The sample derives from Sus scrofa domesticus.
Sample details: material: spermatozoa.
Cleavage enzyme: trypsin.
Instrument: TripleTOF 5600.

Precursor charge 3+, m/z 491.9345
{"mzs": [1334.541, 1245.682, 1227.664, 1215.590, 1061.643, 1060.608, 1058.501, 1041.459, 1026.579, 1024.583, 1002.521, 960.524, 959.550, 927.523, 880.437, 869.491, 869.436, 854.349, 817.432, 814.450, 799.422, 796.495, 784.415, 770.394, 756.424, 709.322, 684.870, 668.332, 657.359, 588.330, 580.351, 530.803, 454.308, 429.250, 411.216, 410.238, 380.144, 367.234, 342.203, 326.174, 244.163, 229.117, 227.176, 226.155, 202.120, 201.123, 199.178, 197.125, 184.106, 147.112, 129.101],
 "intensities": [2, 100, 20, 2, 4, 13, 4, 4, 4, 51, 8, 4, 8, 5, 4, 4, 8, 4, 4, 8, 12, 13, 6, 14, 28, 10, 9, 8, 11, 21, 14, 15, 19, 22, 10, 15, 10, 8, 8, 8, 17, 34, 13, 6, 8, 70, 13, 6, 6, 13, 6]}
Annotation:
147.112,y1
244.163,y2
454.308,y4
796.495,y7
959.550,y8
1060.608,y9
530.803,y9^2
1245.682,y11
229.117,b2
129.101,y1-H2O
226.155,y2-H2O
1227.664,y11-H2O
201.123,a2
380.144,TYD internal
Putative IDs: {"DLANTYDVKPLPK": 0.99}
Backbone bonds with an ion: 7 of 12
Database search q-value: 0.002
Precursor neutral mass: 1472.782 Da
Order not fixed by the main ion series: D1-L2, A3-N4, D7-K9, P10-L11